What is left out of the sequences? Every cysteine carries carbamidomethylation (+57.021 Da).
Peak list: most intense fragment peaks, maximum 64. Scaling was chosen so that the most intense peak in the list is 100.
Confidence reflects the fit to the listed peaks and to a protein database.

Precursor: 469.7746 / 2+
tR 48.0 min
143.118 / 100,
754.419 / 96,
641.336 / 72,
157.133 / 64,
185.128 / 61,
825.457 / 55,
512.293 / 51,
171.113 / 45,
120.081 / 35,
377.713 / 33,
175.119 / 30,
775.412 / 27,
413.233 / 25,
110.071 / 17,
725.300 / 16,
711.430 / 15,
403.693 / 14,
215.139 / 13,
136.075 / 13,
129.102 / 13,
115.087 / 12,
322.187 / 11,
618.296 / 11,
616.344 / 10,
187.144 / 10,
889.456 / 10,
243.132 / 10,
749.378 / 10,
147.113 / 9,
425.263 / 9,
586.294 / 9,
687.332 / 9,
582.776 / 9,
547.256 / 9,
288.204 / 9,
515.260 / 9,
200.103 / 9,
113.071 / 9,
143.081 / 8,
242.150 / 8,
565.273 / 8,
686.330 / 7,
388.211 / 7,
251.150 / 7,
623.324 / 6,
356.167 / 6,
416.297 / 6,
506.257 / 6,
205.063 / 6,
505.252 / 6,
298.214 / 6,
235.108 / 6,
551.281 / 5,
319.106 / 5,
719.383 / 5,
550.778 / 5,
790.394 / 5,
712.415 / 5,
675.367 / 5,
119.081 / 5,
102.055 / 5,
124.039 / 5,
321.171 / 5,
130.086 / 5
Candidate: LALESHLR
How sure: very high, 99%
Formula: C41H71N13O12
Precursor error: +0.1 ppm
Bonds covered: 7 of 7
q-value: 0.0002
Measured neutral mass: 937.535 Da
Residues the ladder does not order: none
Peaks accounted for: 754.419 y_6 | 641.336 y_5 | 157.133 a_2 | 185.128 b_2 | 825.457 y_7 | 512.293 y_4 | 377.713 y_6++ | 175.119 y_1 | 413.233 y_7++ | 110.071 immonium H | 215.139 internal LE-CO | 243.132 internal LE | 425.263 y_3 | 288.204 y_2 | 251.150 internal HL | 623.324 y_5-H2O | 298.214 b_3 | 102.055 immonium E | 321.171 y_5++
Probably co-isolated: AVAAGM(+15.99)NPM(+15.99)DLKR/3 at m/z 469.24, with 171.113 b_2 | 242.150 b_3 | 416.297 y_3 | 775.412 y_6 | 889.456 y_7

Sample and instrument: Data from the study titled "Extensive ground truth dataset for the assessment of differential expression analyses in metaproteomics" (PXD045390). Peptides were produced with trypsin as the protease. The instrument was Orbitrap Exploris 480, and the fragmentation method was HCD.